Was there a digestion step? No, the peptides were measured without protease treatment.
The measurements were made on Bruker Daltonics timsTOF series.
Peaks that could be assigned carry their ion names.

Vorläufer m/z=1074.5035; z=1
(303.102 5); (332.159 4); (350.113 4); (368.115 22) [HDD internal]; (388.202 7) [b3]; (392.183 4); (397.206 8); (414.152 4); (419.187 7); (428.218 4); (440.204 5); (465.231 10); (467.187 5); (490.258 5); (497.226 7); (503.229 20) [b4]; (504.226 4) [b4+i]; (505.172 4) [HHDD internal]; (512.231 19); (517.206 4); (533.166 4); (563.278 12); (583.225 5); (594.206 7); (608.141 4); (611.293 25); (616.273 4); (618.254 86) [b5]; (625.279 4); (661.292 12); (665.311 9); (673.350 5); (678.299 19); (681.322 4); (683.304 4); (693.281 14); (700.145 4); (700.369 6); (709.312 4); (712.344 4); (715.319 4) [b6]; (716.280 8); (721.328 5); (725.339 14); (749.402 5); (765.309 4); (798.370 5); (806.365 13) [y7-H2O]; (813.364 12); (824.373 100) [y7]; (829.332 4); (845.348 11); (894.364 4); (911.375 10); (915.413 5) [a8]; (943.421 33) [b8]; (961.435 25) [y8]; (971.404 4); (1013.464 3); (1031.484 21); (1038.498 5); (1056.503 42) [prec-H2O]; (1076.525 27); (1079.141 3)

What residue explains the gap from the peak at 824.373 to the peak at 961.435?
Gap: 137.062 | Match: histidine (H) | Residue mass: 137.059

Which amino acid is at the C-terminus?
Residue: leucine or isoleucine (L/I).

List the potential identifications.
LHHDDPEVL (highly likely, 90%)